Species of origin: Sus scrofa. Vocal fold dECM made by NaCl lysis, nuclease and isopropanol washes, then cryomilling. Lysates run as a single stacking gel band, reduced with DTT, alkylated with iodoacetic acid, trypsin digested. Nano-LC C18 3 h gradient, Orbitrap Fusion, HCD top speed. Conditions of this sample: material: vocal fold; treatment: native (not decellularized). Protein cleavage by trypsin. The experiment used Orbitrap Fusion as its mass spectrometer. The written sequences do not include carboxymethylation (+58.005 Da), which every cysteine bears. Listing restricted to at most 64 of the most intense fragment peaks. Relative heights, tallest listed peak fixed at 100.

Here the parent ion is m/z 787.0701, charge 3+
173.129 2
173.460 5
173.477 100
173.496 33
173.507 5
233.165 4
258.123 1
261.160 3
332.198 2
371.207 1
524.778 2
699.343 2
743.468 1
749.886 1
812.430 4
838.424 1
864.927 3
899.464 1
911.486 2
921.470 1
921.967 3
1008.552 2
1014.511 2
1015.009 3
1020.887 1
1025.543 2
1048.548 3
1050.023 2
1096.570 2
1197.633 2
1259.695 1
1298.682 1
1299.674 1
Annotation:
- y6, 699.343
- y7 +L, 812.430
- y8 +V, 911.486
- y9 +N, 1025.543
- y10 +A, 1096.570
- y11 +T, 1197.633
- y12 +T, 1298.682
- y14^2 +AE, 749.886
- y16^2 +TE, 864.927
- y17^2 +L, 921.470
- y18^2 +W, 1014.511
- y19^2 +A, 1050.023
- b2 +FL, 261.160
- b3 +A, 332.198
- a2, 233.165
- y17^2 iso1, 921.967
- y18^2 iso1, 1015.009
- y12 iso1, 1299.674
Peptide: FLAWLTEAETTANVLQDATHK
Confidence: high
Modified residues: none
Molecular formula: C106H163N27O34
Precursor neutral mass: 2358.188 Da
Order not fixed by the main ion series: F1-L2, T6-E7, A8-E9, Q16-K21